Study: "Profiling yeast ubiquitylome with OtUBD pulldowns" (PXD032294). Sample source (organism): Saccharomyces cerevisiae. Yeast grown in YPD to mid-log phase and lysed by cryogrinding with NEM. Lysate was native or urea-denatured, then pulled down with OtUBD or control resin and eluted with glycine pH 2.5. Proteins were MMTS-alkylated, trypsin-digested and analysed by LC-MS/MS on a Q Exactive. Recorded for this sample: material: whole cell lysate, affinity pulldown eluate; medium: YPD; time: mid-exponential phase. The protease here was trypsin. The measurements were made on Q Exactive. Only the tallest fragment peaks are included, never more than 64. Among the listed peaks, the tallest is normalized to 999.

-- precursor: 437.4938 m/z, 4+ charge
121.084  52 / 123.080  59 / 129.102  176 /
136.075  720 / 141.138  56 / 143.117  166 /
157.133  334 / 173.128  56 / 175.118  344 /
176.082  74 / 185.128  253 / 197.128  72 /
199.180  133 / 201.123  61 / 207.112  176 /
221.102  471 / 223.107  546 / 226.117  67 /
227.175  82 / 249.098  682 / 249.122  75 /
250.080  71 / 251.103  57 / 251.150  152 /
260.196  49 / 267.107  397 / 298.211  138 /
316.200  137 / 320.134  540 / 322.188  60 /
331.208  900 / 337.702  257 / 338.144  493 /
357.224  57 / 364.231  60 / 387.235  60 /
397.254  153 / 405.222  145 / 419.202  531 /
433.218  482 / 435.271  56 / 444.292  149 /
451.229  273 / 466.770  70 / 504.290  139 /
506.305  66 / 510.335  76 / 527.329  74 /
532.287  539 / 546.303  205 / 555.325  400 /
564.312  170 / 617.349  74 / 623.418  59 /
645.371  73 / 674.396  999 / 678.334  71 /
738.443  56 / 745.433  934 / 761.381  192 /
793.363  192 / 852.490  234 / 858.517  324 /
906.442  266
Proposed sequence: FRDIISYNDIIHLK - 99%
Formula: C81H127N21O22; Monoisotopic mass: 1745.9465 Da; Precursor mass error: -0.2 ppm; Share of listed intensity explained: 19%; From protein: Nucleoporin NUP170 (NUP170, P38181); Protein's organism: Saccharomyces cerevisiae; Order not shown by the fragments: F1-D3, S6-Y7, L13-K14
Identified fragments:
- imm(Y), 136.08
- b4, 532.29
- b3, 419.20
- y7, 852.49
- y1-H2O, 129.10
- y3, 397.25
- a4, 504.29
- y4, 510.34
- b5, 645.37
- y5, 623.42
- y6, 738.44
- y2, 260.20